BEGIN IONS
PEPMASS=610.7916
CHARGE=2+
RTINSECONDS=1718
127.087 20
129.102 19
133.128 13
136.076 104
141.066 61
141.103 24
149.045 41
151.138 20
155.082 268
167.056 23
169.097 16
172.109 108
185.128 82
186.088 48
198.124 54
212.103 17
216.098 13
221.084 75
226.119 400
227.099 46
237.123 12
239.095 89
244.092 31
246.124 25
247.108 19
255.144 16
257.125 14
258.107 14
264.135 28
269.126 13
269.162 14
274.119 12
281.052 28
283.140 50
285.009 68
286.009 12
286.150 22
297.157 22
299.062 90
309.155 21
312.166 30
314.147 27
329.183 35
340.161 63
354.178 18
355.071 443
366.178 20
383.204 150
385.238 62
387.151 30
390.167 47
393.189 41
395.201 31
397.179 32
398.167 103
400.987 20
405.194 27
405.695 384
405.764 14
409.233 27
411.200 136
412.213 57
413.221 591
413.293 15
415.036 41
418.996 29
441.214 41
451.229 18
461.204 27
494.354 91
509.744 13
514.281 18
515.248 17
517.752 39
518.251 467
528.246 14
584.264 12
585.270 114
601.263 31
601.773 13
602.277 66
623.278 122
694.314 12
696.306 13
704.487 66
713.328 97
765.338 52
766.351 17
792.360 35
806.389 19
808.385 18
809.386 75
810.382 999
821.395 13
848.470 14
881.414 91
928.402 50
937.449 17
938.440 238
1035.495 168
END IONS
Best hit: GGAPGAPQGDPMR(+10)
Probability correct: 0.99
Lower-ranked matches: none found
Mods: a heavy SILAC label on R13
Theoretical neutral mass: 1219.5643 Da
Precursor mass error: +3.5 ppm
Share of listed intensity explained: 64%
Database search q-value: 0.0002
From protein: E3 ubiquitin-protein ligase RNF26 (RNF26, Q9BY78)
Residues: 304-316
Residues the ladder does not order: G1-A3, P11-M12
Identified fragments: 127.087 int PG-CO | 141.103 int AP-CO | 155.082 int PG | 169.097 int AP | 185.128 y1 | 186.088 b3 | 198.124 int PQ-CO | 226.119 int PQ | 255.144 a4 | 283.140 b4 | 297.157 int APQ | 312.166 a5 | 340.161 b5 | 354.178 int GAPQ | 383.204 a6 | 393.189 b6-H2O | 397.179 y7-NH3++ | 398.167 int PQGD | 405.695 y7++ | 411.200 b6 | 413.221 y3 | 441.214 y8++ | 451.229 int PGAPQ | 518.251 y10++ | 528.246 y4 | 585.270 y5 | 602.277 precursor-NH3++ | 696.306 y6-NH3 | 713.328 y6 | 810.382 y7 | 881.414 y8 | 938.440 y9 | 1035.495 y10

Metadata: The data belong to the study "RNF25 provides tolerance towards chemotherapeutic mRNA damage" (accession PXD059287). The origin of the sample is Homo sapiens. Sample conditions: strain: HAP1; material: cells; dose: 5 µM; time: 4 hours; extract: diGly (ubiquitin remnant) peptide enrichment. The proteins underwent trypsin digestion. Acquired on Q Exactive Plus with HCD.